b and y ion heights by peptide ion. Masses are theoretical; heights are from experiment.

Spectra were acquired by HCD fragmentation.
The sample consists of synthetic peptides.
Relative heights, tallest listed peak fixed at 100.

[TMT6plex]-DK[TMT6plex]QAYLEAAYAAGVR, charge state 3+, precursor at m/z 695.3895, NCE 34
175.119	44	y1
331.209	7	y3
345.197	26	b1
351.731	10	b2 2+
402.246	14	y4
415.760	43	b3 2+
451.279	76	b4 2+
473.283	18	y5
532.811	100	b5 2+
589.353	70	b6 2+
636.346	29	y6
653.874	97	b7 2+
707.383	36	y7
724.911	82	b9 2+
778.421	51	y8
806.443	22	b10 2+
830.514	3	b3
841.961	25	b11 2+
870.486	22	y14 2+
877.480	8	b12 2+
905.991	10	b13 2+
907.463	45	y9
955.525	12	b14 2+
1020.547	31	y10
1064.614	5	b5
1183.611	11	y11
1254.648	4	y12

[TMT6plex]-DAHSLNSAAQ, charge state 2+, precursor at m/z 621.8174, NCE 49
147.076	43	y1
218.114	10	y2
345.197	67	b1
377.208	4	b5 2+
416.234	100	b2
434.230	8	b6 2+
553.293	43	b3
640.325	21	b4
753.409	3	b5
867.452	2	b6

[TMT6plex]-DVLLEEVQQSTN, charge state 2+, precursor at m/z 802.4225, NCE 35
133.061	23	y1
234.108	15	y2
321.140	4	y3
345.197	14	b1
444.266	21	b2
449.199	3	y4
557.350	45	b3
670.434	48	b4
799.476	56	b5
928.519	100	b6
1027.587	36	b7
1155.646	17	b8
1283.704	3	b9

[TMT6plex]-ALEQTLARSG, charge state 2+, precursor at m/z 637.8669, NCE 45
163.071	18	y2
301.207	100	b1
319.172	18	y3
390.210	17	y4
414.291	74	b2
503.294	13	y5
543.334	95	b3
556.835	3	b8 2+
604.341	11	y6
671.393	62	b4
732.400	22	y7
772.440	42	b5
861.442	9	y8
885.524	7	b6
956.561	5	b7
974.527	10	y9

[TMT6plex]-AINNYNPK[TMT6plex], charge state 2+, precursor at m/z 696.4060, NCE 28
301.207	36	b1
376.276	11	y1
414.291	38	b2
473.328	100	y2
528.334	14	b3
587.371	23	y3
642.377	19	b4
750.435	18	y4
805.441	21	b5
864.478	15	y5
919.484	59	b6
978.521	34	y6
1091.605	13	y7

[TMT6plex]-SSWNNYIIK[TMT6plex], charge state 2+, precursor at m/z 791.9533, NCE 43
317.202	65	b1
376.276	100	y1
404.234	72	b2
489.360	61	y2
590.314	23	b3
602.444	24	y3
704.357	42	b4
765.507	10	y4
818.399	62	b5
879.550	4	y5
981.463	30	b6
993.593	3	y6
1094.547	9	b7
1207.631	2	b8

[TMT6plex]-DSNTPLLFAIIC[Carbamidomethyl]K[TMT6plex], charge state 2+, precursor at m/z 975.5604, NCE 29
345.197	36	b1
376.276	41	y1
432.229	15	b2
536.306	71	y2
546.272	40	b3
647.320	100	b4
649.390	65	y3
652.404	3	y9 2+
702.928	1	y10 2+
744.373	3	b5
762.474	35	y4
833.512	50	y5
857.457	41	b6
970.541	53	b7
980.580	54	y6
1093.664	27	y7
1117.609	37	b8
1188.646	39	b9
1206.748	7	y8
1301.730	34	b10
1303.801	88	y9
1404.849	11	y10
1414.814	20	b11
1518.891	5	y11
1574.845	6	b12
1605.924	12	y12

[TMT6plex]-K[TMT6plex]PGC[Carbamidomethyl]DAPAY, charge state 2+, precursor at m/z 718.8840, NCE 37
182.081	2	y1
253.118	3	y2
350.171	10	y3
421.208	1	y4
451.270	2	b4 2+
508.784	100	b5 2+
544.302	25	b6 2+
587.428	26	b1
592.829	14	b7 2+
628.347	9	b8 2+
850.340	5	y8
1016.560	20	b5
1087.597	8	b6

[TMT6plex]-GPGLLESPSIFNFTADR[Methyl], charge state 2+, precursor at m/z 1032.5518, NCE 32
189.135	100	y1
287.192	45	b1
304.162	3	y2
375.199	5	y3
384.244	3	b2
441.266	19	b3
476.246	6	y4
554.350	58	b4
623.315	7	y5
667.434	47	b5
737.358	8	y6
796.477	73	b6
883.509	55	b7
889.460	19	y16 2+
997.510	4	y8
1067.593	13	b9
1084.542	4	y9
1180.677	19	b10
1181.595	45	y10
1268.627	46	y11
1327.746	11	b11
1397.670	28	y12
1441.789	8	b12
1510.754	22	y13
1588.857	5	b13
1623.838	4	y14
1680.859	3	y15
1689.905	2	b14
1760.942	2	b15
1777.912	13	y16
1875.969	18	b16

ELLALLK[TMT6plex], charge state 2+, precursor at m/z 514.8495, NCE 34
243.134	48	b2
356.218	25	b3
376.276	75	y1
427.255	7	b4
489.360	100	y2
602.444	67	y3
673.481	67	y4
786.565	12	y5

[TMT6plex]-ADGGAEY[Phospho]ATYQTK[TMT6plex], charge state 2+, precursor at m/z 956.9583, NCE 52
301.207	44	b1
376.276	28	y1
416.234	100	b2
473.256	28	b3
477.323	19	y2
530.277	53	b4
601.314	38	b5
605.382	5	y3
730.357	42	b6
973.387	5	b7

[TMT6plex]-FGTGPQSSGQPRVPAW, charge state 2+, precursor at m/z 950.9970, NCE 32
276.134	10	y2
373.187	57	y3
377.239	81	b1
434.260	36	b2
472.255	14	y4
535.308	54	b3
592.329	49	b4
715.373	100	b12 2+
725.409	67	y6
764.907	66	b13 2+
817.441	29	b6
848.952	44	b15 2+
853.468	8	y7
904.473	13	b7
910.489	19	y8
991.505	16	b8
997.521	12	y9
1048.526	15	b9
1084.553	23	y10
1176.585	54	b10
1309.665	24	y12
1366.686	28	y13
1524.755	22	y15

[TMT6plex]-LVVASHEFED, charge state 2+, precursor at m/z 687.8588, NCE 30
263.087	1	y2
343.254	3	b1
410.156	3	y3
418.763	32	b6 2+
442.323	5	b2
483.285	100	b7 2+
541.391	7	b3
556.819	30	b8 2+
612.428	9	b4
621.340	46	b9 2+
676.257	3	y5
699.460	24	b5
763.289	1	y6
836.519	4	b6
965.562	4	b7

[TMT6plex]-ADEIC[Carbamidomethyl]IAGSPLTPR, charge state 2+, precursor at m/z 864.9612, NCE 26
175.119	9	y1
272.172	37	y2
301.207	34	b1
373.219	9	y3
416.234	100	b2
486.303	1	y4
545.277	59	b3
583.356	33	y5
658.361	43	b4
670.388	9	y6
727.410	38	y7
798.447	46	y8
818.392	36	b5
911.531	22	y9
931.476	36	b6
1002.513	32	b7
1059.534	13	b8
1071.562	46	y10
1146.566	45	b9
1184.646	32	y11
1313.688	58	y12
1356.703	11	b11
1428.715	26	y13
1457.751	17	b12